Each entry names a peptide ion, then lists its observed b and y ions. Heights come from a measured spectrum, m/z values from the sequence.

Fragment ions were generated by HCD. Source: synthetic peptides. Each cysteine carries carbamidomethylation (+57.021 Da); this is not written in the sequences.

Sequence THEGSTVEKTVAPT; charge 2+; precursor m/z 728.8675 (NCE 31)
217.118: 100 y2; 239.114: 42 b2; 288.155: 17 y3; 368.156: 19 b3
425.178: 3 b4; 512.210: 3 b5; 535.759: 3 b10++; 585.293: 4 b11++
613.258: 3 b6; 616.366: 3 y6; 620.812: 11 b12++; 669.338: 6 b13++
678.344: 7 y13++; 712.326: 8 b7; 745.409: 4 y7; 841.369: 13 b8
945.525: 2 y9; 969.464: 6 b9; 1070.511: 4 b10; 1089.579: 5 y11
1169.580: 11 b11; 1218.621: 8 y12; 1240.617: 35 b12

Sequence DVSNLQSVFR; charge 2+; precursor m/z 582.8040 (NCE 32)
175.119: 10 y1; 215.103: 33 b2; 302.135: 7 b3; 322.187: 14 y2
375.219: 1 y6++; 416.178: 4 b4; 421.256: 9 y3; 508.288: 56 y4
529.262: 10 b5; 636.346: 69 y5; 749.430: 37 y6; 863.473: 30 y7
950.505: 100 y8

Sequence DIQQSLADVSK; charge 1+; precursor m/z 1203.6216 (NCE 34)
147.113: 11 y1; 229.118: 36 b2; 234.145: 49 y2; 333.213: 44 y3
357.177: 99 b3; 448.240: 76 y4; 485.235: 61 b4; 519.277: 95 y5
572.267: 100 b5; 632.361: 56 y6; 685.352: 22 b6; 719.393: 65 y7
756.389: 25 b7; 847.452: 16 y8; 871.416: 21 b8; 970.484: 9 b9
975.511: 28 y9; 1088.595: 11 y10

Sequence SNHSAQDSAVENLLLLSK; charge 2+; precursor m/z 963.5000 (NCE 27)
147.113: 12 y1; 234.145: 39 y2; 339.141: 50 b3; 347.229: 48 y3
426.173: 37 b4; 460.313: 44 y4; 497.210: 26 b5; 573.397: 16 y5
620.763: 25 b12++; 625.269: 26 b6; 677.305: 45 b13++; 686.481: 10 y6
733.847: 35 b14++; 740.296: 26 b7; 790.389: 22 b15++; 800.524: 19 y7
827.328: 14 b8; 846.931: 11 b16++; 862.963: 100 y16++; 898.365: 18 b9
929.567: 21 y8; 997.433: 22 b10; 1028.635: 13 y9; 1099.672: 14 y10
1186.704: 38 y11; 1240.519: 7 b12; 1301.731: 35 y12; 1353.603: 15 b13
1429.790: 36 y13; 1466.687: 21 b14; 1500.827: 38 y14; 1579.771: 22 b15
1587.859: 41 y15; 1692.855: 8 b16

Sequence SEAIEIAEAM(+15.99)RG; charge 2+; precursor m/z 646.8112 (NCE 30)
217.082: 63 b2; 232.140: 5 y2; 288.119: 100 b3; 379.176: 4 y3
401.203: 21 b4; 450.213: 25 y4; 530.246: 20 b5; 579.255: 31 y5
650.293: 75 y6; 763.377: 51 y7; 892.419: 86 y8; 1005.503: 18 y9
1076.541: 16 y10

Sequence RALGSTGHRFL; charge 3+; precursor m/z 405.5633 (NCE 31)
132.102: 14 y1; 199.629: 3 b4++; 228.146: 30 b2; 279.170: 3 y2
286.669: 50 y4++; 315.180: 35 y5++; 341.230: 23 b3; 365.703: 19 y6++
398.251: 86 b4; 409.219: 7 y7++; 435.271: 40 y3; 437.730: 3 y8++
468.760: 21 b9++; 485.283: 66 b5; 542.294: 11 b10++; 572.330: 58 y4
586.331: 10 b6; 629.352: 100 y5; 643.352: 22 b7; 730.399: 23 y6
817.432: 4 y7; 874.453: 5 y8

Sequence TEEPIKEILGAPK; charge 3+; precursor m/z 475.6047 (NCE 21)
231.098: 50 b2; 243.158: 6 y5++; 244.166: 8 y2; 299.700: 2 y6++
315.203: 2 y3; 360.140: 14 b3; 372.224: 31 y4; 414.211: 6 b7++
428.269: 5 y8++; 457.193: 1 b4; 470.753: 8 b8++; 484.811: 2 y9++
485.308: 27 y5; 527.295: 4 b9++; 533.337: 70 y10++; 570.277: 4 b5
597.858: 100 y11++; 662.380: 26 y12++; 727.435: 5 y7; 827.415: 9 b7
855.530: 2 y8; 940.499: 8 b8

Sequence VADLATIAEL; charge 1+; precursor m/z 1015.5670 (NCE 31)
171.113: 11 b2; 261.145: 7 y2; 286.140: 100 b3; 332.182: 18 y3
399.224: 64 b4; 445.266: 2 y4; 470.261: 62 b5; 546.313: 7 y5
571.309: 64 b6; 684.393: 16 b7; 755.430: 9 b8; 884.472: 2 b9

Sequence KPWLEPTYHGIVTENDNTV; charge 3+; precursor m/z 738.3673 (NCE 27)
110.071: 12 Imm-H; 118.086: 15 y1; 219.134: 55 y2; 226.155: 24 b2
333.177: 2 y3; 412.234: 7 b3; 525.318: 11 b4; 576.795: 24 b9++
605.306: 49 b10++; 654.361: 21 b5; 661.848: 67 b11++; 711.382: 100 b12++
761.906: 26 b13++; 826.428: 40 b14++; 852.461: 5 b7; 883.449: 38 b15++
940.963: 89 b16++; 997.984: 79 b17++; 1015.525: 16 b8; 1048.508: 9 b18++
1152.584: 6 b9; 1322.689: 5 b11; 1421.758: 5 b12